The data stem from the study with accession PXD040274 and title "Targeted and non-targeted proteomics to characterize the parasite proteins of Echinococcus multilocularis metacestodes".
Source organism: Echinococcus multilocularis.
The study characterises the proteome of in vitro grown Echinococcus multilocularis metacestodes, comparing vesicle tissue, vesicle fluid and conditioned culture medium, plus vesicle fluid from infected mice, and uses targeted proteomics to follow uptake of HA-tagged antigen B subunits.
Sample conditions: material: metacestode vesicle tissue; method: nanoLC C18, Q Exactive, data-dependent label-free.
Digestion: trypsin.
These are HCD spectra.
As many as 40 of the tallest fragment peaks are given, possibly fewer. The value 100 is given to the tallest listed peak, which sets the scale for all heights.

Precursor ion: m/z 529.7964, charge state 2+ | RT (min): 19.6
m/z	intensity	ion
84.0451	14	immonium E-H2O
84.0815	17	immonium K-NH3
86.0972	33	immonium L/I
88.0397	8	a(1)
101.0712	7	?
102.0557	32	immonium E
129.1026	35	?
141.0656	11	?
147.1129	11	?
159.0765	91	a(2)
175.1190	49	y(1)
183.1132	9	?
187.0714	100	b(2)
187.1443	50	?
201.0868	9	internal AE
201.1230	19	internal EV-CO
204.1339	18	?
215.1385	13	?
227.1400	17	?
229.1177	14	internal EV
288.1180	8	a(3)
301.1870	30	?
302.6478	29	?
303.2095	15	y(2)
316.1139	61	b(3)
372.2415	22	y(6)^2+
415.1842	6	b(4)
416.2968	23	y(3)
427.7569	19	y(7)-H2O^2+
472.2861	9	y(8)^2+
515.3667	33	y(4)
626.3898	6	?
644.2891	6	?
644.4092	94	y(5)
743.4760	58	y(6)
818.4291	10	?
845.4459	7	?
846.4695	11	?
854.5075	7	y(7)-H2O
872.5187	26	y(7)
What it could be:
1. DAEVEVLKR [firm]
Calculated monoisotopic mass: 1057.5768 Da | Precursor error: +1.4 ppm | Intensity explained: 74% | Bonds covered: 8 of 8 | Protein match: FERM domain containing protein 3 (EmuJ_000890800, A0A068YG04) | Protein positions: 232-240 | Taxon: Echinococcus multilocularis | Order not shown by the fragments: none